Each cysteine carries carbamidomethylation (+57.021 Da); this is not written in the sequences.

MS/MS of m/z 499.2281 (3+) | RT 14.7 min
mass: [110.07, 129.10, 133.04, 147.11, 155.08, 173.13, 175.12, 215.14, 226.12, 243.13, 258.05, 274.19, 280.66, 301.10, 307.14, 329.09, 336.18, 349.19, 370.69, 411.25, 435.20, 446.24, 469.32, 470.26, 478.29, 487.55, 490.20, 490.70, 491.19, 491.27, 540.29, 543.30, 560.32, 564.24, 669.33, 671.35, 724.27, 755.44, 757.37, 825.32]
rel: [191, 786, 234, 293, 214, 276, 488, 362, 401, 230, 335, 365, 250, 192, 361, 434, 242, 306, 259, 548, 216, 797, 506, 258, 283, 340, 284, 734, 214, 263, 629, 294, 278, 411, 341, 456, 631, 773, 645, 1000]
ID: KYGPPQTCEQCK [0.99]
Modifications: only the fixed ones
Intensity explained: 37%
Bond coverage: 9 of 11
Protein match: Protein FAM76B (FAM76B, Q5HYJ3)
Position in protein: 96-107
Measured neutral mass: 1494.662 Da
Residues the ladder does not order: K1-G3
Fragment annotation:
129.10 → y1-H2O
133.04 → imm C(cam)
147.11 → y1
307.14 → y2
336.18 → b6++
349.19 → b3
435.20 → y3
446.24 → b4
543.30 → b5
564.24 → y4
671.35 → b6
724.27 → y5
825.32 → y6

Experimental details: Species of origin: Homo sapiens. Sample conditions: strain: U2OS; treatment: hydroxyurea; time: 2 h; extract: His10-SUMO-2 conjugate purification (denaturing). The digestion used trypsin. Fragmented by HCD.